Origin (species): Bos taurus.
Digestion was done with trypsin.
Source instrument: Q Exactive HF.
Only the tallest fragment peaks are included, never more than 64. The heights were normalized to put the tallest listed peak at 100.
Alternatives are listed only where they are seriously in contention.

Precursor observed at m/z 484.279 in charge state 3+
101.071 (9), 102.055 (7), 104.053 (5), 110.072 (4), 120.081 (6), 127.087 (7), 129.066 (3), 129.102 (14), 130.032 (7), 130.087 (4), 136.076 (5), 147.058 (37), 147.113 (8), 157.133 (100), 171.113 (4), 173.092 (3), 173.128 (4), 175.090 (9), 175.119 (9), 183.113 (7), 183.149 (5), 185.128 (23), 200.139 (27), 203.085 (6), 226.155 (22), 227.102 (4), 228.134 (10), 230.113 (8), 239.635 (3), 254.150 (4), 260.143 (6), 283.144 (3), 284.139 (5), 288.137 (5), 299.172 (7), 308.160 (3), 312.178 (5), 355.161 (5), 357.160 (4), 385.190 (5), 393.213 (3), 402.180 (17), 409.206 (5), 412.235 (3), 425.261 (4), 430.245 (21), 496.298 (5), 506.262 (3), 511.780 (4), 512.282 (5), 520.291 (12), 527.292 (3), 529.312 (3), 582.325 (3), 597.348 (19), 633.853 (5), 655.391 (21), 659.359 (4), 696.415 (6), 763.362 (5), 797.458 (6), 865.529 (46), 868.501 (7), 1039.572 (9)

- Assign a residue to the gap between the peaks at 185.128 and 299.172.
  The gap comes to 114.044. The residue that fits is asparagine (N), residue mass 114.043.

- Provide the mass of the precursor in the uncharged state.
  In daltons, 1449.815, from (m/z − 1.00728) × 3.

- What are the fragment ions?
  - y1+, 147.11
- y3+, 430.25
- y5+, 655.39
- y7+, 865.53
- y8+, 1039.57
- y8++, 520.29
- y10++, 633.85
- b2+, 185.13
- b3+, 299.17
- y1-H2O+, 129.10
- y1-NH3+, 130.09
- y3-H2O+, 412.24
- y8-NH3++, 511.78
- a2+, 157.13
- int(IN-CO), 200.14
- int(PK), 226.16
- int(IN), 228.13
- int(LC[Propionamide]-CO), 260.14
- int(PW), 284.14
- int(LC[Propionamide]), 288.14
- int(LC[Propionamide]P), 385.19
- int(NLC[Propionamide]), 402.18

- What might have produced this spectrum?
  * AINLC[Propionamide]PLPKPWK 99%

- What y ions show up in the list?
  y1, y3, y5, y7, y8 and y10.

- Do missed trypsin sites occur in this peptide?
  No missed cleavages.

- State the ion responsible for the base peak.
  The ion at m/z 157.133 is a2+, corresponding to the first 2 residues (AI), charge 1+, minus CO.